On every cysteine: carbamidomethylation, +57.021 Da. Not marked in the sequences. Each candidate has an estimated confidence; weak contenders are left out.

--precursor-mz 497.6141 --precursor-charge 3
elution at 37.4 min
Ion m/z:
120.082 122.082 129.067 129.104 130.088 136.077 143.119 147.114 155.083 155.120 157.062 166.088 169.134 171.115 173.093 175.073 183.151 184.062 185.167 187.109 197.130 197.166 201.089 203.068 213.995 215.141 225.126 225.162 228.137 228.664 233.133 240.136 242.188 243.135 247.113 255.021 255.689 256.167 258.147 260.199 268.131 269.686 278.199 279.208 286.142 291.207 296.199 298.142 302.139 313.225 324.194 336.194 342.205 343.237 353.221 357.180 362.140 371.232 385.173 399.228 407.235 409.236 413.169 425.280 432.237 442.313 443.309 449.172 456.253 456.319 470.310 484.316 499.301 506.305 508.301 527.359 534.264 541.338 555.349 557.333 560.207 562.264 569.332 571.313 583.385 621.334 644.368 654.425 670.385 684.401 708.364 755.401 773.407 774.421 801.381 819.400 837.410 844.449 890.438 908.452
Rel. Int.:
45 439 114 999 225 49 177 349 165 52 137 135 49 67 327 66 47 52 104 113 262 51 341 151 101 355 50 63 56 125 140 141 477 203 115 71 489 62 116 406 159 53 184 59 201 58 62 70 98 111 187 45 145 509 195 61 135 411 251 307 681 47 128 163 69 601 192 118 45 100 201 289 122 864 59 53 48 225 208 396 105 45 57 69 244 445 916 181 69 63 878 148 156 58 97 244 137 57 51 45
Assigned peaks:
147.114  y(1)
260.199  y(2)
407.235  y(3)
506.305  y(4)
621.334  y(5)
708.364  y(6)
837.410  y(7)
908.452  y(8)
242.188  b(2)
371.232  b(3)
484.316  b(4)
583.385  b(5)
654.425  b(6)
129.104  y(1)-H2O
130.088  y(1)-NH3
557.333  y(5)-CH4SO
644.368  y(6)-CH4SO
773.407  y(7)-CH4SO
819.400  y(7)-H2O
844.449  y(8)-CH4SO
890.438  y(8)-H2O
225.162  b(2)-NH3
353.221  b(3)-H2O
343.237  a(3)
456.319  a(4)
302.139  internal SDV
324.194  internal EIV-H2O
342.205  internal EIV
362.140  internal DVM[+15.9949]
449.172  internal SDVM[+15.9949]
Proposed peptide: LKEIVAESDVM[+15.9949]LK, firm, 99%
Formula: C65H115N15O22S
Calculated mass: 1489.8062 Da
Error: +9.6 ppm
Intensity explained: 51%
Bond coverage: 11 of 12
Taxon: Homo sapiens

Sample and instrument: Taxon: Homo sapiens. The protease here was trypsin. Fragmentation by HCD.